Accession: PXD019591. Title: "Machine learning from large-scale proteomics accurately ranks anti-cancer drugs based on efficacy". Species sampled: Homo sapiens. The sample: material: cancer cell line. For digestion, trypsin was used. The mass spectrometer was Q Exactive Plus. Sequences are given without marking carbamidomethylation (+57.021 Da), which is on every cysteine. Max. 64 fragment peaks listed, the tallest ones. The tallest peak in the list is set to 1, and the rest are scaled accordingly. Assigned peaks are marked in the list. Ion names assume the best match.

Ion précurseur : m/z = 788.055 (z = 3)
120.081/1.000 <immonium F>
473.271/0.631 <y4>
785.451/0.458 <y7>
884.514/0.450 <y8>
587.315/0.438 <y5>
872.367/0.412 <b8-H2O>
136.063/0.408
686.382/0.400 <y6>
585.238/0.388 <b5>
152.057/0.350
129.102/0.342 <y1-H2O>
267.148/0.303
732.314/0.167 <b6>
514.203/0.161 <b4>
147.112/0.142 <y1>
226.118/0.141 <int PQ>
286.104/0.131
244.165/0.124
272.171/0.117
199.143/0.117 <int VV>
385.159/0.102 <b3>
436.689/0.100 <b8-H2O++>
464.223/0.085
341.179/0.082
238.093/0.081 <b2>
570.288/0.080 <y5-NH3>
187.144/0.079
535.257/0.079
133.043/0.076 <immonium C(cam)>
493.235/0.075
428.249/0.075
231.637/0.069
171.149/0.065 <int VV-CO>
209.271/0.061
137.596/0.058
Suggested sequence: (+43.01)-GHFEAFGTLTDCVVVVNPQTK
Assignment confidence: 0.85
Could also be: anything else [0.15]
Formula: C104H160N28O33S
Monoisotopic mass: 2361.1423 Da
Matched intensity: 73%
Bond coverage: 11 of 20
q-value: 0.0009
From protein: Heterogeneous nuclear ribonucleoprotein A0 (HNRNPA0, Q13151)
Residues: 25-45
Protein's organism: Homo sapiens
Measured neutral mass: 2361.143 Da